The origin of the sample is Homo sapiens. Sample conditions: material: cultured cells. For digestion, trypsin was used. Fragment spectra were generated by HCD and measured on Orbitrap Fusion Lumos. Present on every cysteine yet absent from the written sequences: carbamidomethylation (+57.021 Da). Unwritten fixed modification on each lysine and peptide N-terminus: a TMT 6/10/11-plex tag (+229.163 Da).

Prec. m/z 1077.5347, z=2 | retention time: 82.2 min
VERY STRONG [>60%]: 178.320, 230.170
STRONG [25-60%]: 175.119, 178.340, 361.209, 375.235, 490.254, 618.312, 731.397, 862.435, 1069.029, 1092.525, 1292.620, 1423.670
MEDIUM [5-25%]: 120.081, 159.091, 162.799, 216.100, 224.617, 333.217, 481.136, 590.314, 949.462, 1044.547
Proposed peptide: MEQLMSITQEETESLR
Confidence in the match: 99%
Modified residues: only the fixed ones | Precursor mass error: +0.1 ppm | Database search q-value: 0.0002 | From protein: E3 ubiquitin-protein ligase LRSAM1 (LRSAM1, Q6UWE0) | Protein's organism: Homo sapiens | Precursor neutral mass: 2153.055 Da | Stretches of unproven order: T8-E13, S14-L15
Labelled peaks:
175.119: y1+
230.170: intact tag
333.217: a1+
361.209: b1+
375.235: y3+
490.254: b2+
590.314: a3+
618.312: b3+
731.397: b4+
862.435: b5+
949.462: b6+
1044.547: b7-H2O+
1069.029: p-NH3++
1092.525: y9+
1292.620: y11+
1423.670: y12+